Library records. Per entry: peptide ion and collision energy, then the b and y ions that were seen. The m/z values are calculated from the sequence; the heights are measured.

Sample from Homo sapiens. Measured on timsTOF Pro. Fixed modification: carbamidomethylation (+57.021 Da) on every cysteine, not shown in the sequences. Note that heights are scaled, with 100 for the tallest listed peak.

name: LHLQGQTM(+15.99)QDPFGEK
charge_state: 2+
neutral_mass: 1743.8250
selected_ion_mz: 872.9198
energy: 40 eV
MZ: [251.150,333.177,364.234,480.245,492.293,577.298,692.325,778.421,820.384,925.456,1068.467,1168.542,1196.525,1253.547,1494.689]
y: [85,30,43,21,69,100,23,6,16,14,6,27,31,16,27]
annotation: ["b2","y3","b3","y4","b4","y5","y6","b7","y7","b8","y9","b10","y10","y11","y13"]

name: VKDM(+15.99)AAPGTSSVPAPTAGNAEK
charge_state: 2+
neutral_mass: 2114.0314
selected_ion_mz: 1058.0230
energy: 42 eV
MZ: [343.198,461.235,518.257,561.270,589.294,632.307,787.394,955.484,1061.493,1160.562,1228.617,1329.664,1483.739]
y: [34,38,88,30,52,100,30,64,95,30,96,14,51]
annotation: ["b3","y4","y5","b5","y6","b6","y8","y10","b11","b12","y13","y14","y16"]

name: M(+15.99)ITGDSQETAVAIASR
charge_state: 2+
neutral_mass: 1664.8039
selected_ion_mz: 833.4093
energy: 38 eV
MZ: [261.127,262.151,333.188,362.174,446.272,517.309,534.223,616.378,621.255,687.415,749.313,788.462,878.356,917.505,979.404,1045.564,1132.596,1149.509,1220.546,1247.623,1304.644,1333.630,1405.692]
y: [58,40,46,67,63,100,29,55,29,37,28,36,26,30,36,19,19,23,5,5,19,12,18]
annotation: ["b2","y2","y3","b3","y4","y5","b5","y6","b6","y7","b7","y8","b8","y9","b9","y10","y11","b11","b12","y12","y13","b13","y14"]

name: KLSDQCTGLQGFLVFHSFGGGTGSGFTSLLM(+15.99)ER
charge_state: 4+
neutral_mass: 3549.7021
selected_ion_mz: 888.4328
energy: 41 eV
MZ: [304.162,339.186,433.226,451.197,535.271,564.281,566.277,594.788,607.298,668.322,677.365,686.332,732.334,764.397,847.932,865.445,890.404,1003.488,1012.513,1033.512,1062.023,1069.535,1090.533,1108.544,1119.044,1156.567,1169.568,1198.079,1210.589,1213.588,1241.595,1270.105,1343.640,1428.679]
y: [23,20,30,30,25,100,20,18,38,5,20,11,12,45,22,82,26,9,28,16,8,10,19,31,18,28,17,15,29,8,25,30,14,10]
annotation: ["y2","y5^2","y7^2","y3","y9^2","y4","b10^2","b11^2","y11^2","b12^2","y5","y13^2","b6","y6","b15^2","y7","b8","b9","y8","b18^2","b19^2","y9","b20^2","y21^2","b21^2","y10","b22^2","b23^2","y23^2","y11","b24^2","b25^2","b26^2","y14"]

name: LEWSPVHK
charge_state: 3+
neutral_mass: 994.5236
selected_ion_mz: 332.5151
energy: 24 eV
MZ: [243.134,284.166,284.172,383.240,480.293,516.245,567.325]
y: [100,61,74,85,20,57,74]
annotation: ["b2","y5^2","y2","y3","y4","b4","y5"]